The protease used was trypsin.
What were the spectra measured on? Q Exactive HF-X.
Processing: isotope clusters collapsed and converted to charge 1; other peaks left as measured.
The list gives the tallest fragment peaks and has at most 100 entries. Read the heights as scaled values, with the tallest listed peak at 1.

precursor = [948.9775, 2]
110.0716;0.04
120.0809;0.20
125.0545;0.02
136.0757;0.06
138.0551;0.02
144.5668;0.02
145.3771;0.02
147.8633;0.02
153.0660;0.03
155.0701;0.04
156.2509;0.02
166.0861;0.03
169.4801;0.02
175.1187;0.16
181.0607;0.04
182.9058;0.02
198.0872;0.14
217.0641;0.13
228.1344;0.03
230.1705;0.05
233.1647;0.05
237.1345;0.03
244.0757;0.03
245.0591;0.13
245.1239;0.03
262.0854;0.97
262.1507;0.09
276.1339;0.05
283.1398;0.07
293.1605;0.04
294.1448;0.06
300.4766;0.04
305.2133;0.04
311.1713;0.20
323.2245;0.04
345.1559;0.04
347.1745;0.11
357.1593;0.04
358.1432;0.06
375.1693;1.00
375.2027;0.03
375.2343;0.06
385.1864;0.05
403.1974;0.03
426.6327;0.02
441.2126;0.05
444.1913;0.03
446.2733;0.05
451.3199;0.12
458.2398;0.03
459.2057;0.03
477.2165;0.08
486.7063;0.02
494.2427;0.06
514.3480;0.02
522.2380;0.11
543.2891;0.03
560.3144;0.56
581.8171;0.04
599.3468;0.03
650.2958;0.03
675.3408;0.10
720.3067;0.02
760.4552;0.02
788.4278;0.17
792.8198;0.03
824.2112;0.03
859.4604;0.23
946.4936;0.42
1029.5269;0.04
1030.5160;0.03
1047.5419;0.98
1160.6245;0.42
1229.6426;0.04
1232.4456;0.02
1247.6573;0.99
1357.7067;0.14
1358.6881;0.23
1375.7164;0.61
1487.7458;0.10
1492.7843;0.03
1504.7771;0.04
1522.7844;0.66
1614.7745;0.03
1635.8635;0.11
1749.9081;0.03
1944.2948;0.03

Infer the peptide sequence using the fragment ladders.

A neutral mass of 1895.940 Da follows from the precursor at m/z 948.9775 with charge 2+.

y series, C-terminal end first, starting from the mass of water plus a proton (19.018):
y1 175.1187: +156.1009 = R
y2 262.1507: +87.0320 = S
y3 375.2343: +113.0836 = L/I
y4 446.2733: +71.0390 = A
y5 560.3144: +114.0411 = N
y6 675.3408: +115.0264 = D
y7 788.4278: +113.0870 = L/I
y8 859.4604: +71.0326 = A
y9 946.4936: +87.0332 = S
y10 1047.5419: +101.0483 = T
y11 1160.6245: +113.0826 = L/I
y12 1247.6573: +87.0328 = S
y13 1375.7164: +128.0591 = Q
y14 1522.7844: +147.0680 = F
y15 1635.8635: +113.0791 = L/I
y16 1749.9081: +114.0446 = N
Gap from the last y ion to MH+: 147.04 = M(+15.99)

The b ladder begins at 1.007 (a proton) and is read from the N-terminus:
b2 262.0854: +261.0781 = a gap, perhaps C(+57.02) + T, or M(+15.99) + N
b3 375.1693: +113.0839 = L/I
b4 522.2380: +147.0687 = F
b5 650.2958: +128.0578 = Q

Answer: the peptide is M[Oxidation]NLFQSITSALDNALSR, with calculated mass 1895.941 Da. The steps do not tell L from I, so the letters chosen there are not shown by the ladders.

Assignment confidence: secure, 99%
Marked peaks: 120.0809 [imm. F], 175.1187 [y1], 198.0872 [b2-CH4SO], 228.1344 [int(NL)], 244.0757 [b2-H2O], 245.0591 [b2-NH3], 245.1239 [y2-NH3], 262.0854 [b2], 262.1507 [y2], 276.1339 [int(FQ)], 311.1713 [b3-CH4SO], 347.1745 [a3], 357.1593 [b3-H2O], 358.1432 [b3-NH3], 375.1693 [b3], 375.2027 [int(NLF)], 375.2343 [y3], 446.2733 [y4], 458.2398 [b4-CH4SO], 494.2427 [a4], 522.2380 [b4], 543.2891 [y5-NH3], 560.3144 [y5], 650.2958 [b5], 675.3408 [y6], 720.3067 [b6-NH3], 788.4278 [y7], 859.4604 [y8], 946.4936 [y9], 1029.5269 [y10-H2O], 1030.5160 [y10-NH3], 1047.5419 [y10], 1160.6245 [y11], 1229.6426 [y12-H2O], 1247.6573 [y12], 1357.7067 [y13-H2O], 1358.6881 [y13-NH3], 1375.7164 [y13], 1504.7771 [y14-H2O], 1522.7844 [y14], 1635.8635 [y15], 1749.9081 [y16]